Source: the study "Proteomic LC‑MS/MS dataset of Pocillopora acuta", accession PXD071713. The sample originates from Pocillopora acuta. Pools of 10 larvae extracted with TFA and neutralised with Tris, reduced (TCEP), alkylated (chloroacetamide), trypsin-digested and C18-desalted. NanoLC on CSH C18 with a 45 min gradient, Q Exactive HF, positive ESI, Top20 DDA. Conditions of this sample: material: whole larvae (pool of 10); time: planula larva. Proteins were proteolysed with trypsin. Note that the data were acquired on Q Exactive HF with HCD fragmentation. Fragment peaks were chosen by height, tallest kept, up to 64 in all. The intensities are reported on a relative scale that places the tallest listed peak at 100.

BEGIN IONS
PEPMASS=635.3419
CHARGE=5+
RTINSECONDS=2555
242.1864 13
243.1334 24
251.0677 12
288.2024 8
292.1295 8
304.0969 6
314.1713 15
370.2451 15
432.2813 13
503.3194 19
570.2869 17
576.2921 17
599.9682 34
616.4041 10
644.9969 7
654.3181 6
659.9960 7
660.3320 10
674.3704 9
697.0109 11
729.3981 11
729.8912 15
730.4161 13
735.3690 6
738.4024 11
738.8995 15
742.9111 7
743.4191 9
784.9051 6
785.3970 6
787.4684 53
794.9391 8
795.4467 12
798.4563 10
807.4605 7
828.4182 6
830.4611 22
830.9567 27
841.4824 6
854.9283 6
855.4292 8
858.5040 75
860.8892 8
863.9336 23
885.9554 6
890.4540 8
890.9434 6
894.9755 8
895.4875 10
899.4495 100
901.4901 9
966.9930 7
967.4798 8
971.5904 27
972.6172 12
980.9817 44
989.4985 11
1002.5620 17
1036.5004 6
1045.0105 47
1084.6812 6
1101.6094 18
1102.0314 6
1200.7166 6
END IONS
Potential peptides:
#1 LKQPWKSEFTDHASAAYQILAGNLATAIK, confident
PTMs: none; Chemical formula: C145H226N38O42; Theoretical neutral mass: 3171.6717 Da; Share of listed intensity explained: 58%; Cleavages seen: 14 of 28; Order not fixed by the main ion series: L1-K2, P4-A13, G22-N23, T26-K29
Matched peaks: 432.2813 -> y4, 503.3194 -> y5, 616.4041 -> y6, 787.4684 -> y8, 858.5040 -> y9, 971.5904 -> y10, 1084.6812 -> y11, 242.1864 -> b2, 370.2451 -> b3, 784.9051 -> b13(2+), 828.4182 -> b14(2+), 863.9336 -> b15(2+), 576.2921 -> b15(3+), 899.4495 -> b16(2+), 599.9682 -> b16(3+), 980.9817 -> b17(2+), 654.3181 -> b17(3+), 1045.0105 -> b18(2+), 697.0109 -> b18(3+), 841.4824 -> y9-NH3, 854.9283 -> b15-H2O(2+), 890.4540 -> b16-H2O(2+), 890.9434 -> b16-NH3(2+), 1036.5004 -> b18-NH3(2+), 292.1295 -> int(YQ), 855.4292 -> b15-H2O(2+) M+1